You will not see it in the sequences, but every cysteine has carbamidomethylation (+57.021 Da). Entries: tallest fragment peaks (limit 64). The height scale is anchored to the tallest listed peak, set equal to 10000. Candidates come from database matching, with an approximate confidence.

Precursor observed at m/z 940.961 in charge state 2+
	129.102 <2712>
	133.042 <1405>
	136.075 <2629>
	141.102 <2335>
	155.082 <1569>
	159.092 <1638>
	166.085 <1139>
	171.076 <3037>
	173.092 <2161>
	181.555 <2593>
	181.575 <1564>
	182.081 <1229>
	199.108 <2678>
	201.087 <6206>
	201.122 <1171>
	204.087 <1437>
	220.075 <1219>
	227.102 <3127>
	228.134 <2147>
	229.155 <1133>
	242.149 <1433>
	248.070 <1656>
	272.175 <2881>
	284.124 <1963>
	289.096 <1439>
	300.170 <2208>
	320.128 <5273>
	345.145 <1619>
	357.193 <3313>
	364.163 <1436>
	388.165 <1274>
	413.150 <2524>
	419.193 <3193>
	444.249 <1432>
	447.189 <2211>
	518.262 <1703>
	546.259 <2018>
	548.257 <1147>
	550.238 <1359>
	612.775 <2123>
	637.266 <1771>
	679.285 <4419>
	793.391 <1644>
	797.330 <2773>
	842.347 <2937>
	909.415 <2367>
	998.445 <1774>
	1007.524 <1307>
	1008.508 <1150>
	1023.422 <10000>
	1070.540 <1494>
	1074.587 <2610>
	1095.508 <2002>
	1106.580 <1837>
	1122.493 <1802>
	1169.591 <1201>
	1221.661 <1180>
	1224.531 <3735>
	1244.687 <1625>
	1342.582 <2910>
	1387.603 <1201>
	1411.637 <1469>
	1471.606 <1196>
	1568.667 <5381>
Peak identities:
166.085	y1
413.150	y3
1411.637	y12
300.170	b2
357.193	b3
1023.422	y8-18
272.175	a2
133.042	immonium C(cam)
159.092	immonium W
ID: IWGIGKQGLQCQVCSF
Estimated confidence: fairly high, 90%
Mods: only the fixed ones
Formula: C83H129N23O23S2
Theoretical neutral mass: 1879.9073 Da
Matched intensity: 18%
Backbone bonds with an ion: 5 of 15
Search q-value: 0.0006

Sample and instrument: Sample source (organism): Homo sapiens. Proteolysis: chymotrypsin. Data were collected with HCD fragmentation on Orbitrap Eclipse.